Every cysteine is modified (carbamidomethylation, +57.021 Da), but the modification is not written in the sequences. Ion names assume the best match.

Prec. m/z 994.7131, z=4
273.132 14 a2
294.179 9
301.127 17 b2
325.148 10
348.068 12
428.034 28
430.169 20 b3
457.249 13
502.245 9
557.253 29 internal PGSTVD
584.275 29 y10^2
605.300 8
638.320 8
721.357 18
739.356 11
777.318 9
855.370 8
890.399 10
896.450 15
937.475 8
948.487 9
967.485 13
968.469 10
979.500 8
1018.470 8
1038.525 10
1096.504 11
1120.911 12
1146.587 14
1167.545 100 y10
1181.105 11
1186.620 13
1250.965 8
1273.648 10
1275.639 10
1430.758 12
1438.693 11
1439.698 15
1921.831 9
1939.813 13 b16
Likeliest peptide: NWEVLDDLQHPDMCSVPGSTVDLSIPGICEGYLMK [60%]
Neutral mass: 3974.823 Da

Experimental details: Sample source (organism): Sparus aurata. Sample conditions: material: skin mucus; treatment: hypoxia. Enzyme: trypsin. MS instrument: Q Exactive.